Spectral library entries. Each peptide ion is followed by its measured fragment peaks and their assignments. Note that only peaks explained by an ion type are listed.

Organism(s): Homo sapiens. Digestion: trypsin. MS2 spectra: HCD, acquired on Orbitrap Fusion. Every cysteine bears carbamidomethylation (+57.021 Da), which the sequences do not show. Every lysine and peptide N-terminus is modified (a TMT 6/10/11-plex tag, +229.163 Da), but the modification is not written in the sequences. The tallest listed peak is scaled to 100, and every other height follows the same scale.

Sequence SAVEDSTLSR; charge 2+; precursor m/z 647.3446
158.092 24 y1-NH3, 175.119 67 y1, 230.170 100 whole tag, 245.125 20 y2-NH3,
289.203 9 a1, 317.202 21 b1, 360.240 10 a2, 388.238 24 b2,
487.305 28 b3, 563.314 70 y5, 616.340 11 b4, 638.346 15 p-H2O²⁺,
638.834 9 p-NH3²⁺, 678.335 13 y6, 731.374 49 b5, 800.390 9 b6-H2O,
807.373 11 y7, 818.409 17 b6, 901.444 17 b7-H2O, 919.459 22 b7,
977.479 12 y9
Estimated confidence: almost certain, 99%

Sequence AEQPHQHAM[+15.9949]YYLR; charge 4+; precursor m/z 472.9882
136.075 100 imm. Y, 175.118 88 y1, 230.170 90 whole tag, 288.203 53 y2,
301.207 43 b1, 396.714 30 b5²⁺, 402.254 29 a2, 430.249 85 b2,
451.266 61 y3, 460.743 61 b6²⁺, 529.274 46 b7²⁺, 558.307 88 b3,
614.326 63 y4, 697.367 45 y5-CH4SO, 768.402 22 y6-CH4SO, 792.418 28 b5,
905.463 22 y7-CH4SO, 920.472 20 b6
Estimated confidence: almost certain, 99%

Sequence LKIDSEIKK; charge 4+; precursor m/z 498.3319
230.169 100 whole tag, 343.253 12 b1, 350.758 14 b2²⁺, 376.275 50 y1,
423.812 18 y3²⁺, 464.813 63 b4²⁺, 493.830 12 p-H2O⁴⁺, 531.849 42 y5²⁺,
572.849 16 b6²⁺, 589.365 11 y6²⁺
Estimated confidence: almost certain, 99%

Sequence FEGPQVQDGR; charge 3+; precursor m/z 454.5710
158.092 13 y1-NH3, 175.119 14 y1, 226.120 6 int PQ, 230.169 29 whole tag,
232.139 61 y2, 330.139 5 y3-NH3, 347.165 14 y3, 349.243 7 a1,
377.237 18 b1, 458.200 13 y4-NH3, 475.224 21 y4, 478.285 9 a2,
506.279 41 b2, 535.305 6 a3, 545.292 19 b3-H2O, 563.299 100 b3,
574.291 27 y5, 685.325 24 y6-NH3, 760.418 11 a5, 788.412 15 b5
Estimated confidence: almost certain, 99%

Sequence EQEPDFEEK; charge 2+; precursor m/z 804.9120
213.086 6 int PD, 230.170 100 whole tag, 331.217 23 a1, 359.212 46 b1,
376.278 32 y1, 459.277 11 a2, 487.270 42 b2, 489.199 5 int EPDF,
505.319 25 y2, 588.317 40 a3, 616.313 64 b3, 634.361 12 y3,
781.429 43 y4, 795.911 5 p-H2O²⁺, 828.393 44 b5, 896.454 6 y5,
947.469 5 a6, 975.469 10 b6, 993.507 66 y6, 1076.505 7 a7,
1104.511 17 b7, 1122.561 10 y7, 1250.597 11 y8
Estimated confidence: almost certain, 99%